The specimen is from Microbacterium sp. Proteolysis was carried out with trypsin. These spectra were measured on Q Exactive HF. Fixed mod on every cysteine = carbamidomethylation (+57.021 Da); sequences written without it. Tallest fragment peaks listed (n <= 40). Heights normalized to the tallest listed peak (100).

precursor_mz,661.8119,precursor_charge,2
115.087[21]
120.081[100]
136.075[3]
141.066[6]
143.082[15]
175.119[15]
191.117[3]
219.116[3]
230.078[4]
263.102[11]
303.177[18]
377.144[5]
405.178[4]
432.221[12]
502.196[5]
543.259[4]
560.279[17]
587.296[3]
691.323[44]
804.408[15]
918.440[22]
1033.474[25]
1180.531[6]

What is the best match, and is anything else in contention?
AAFDNLMQEQR
Match probability: 0.99

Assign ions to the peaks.
120.081 → immonium F
691.323 → y5
1033.474 → y8
918.440 → y7
115.087 → a2
303.177 → y2
560.279 → y4
804.408 → y6
175.119 → y1
143.082 → b2
432.221 → y3
263.102 → FD internal
1180.531 → y9
377.144 → FDN internal
502.196 → b5-NH3
405.178 → b4
230.078 → DN internal
543.259 → y4-NH3

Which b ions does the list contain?
b2 and b4.

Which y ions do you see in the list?
y1, y2, y3, y4, y5, y6, y7, y8 and y9.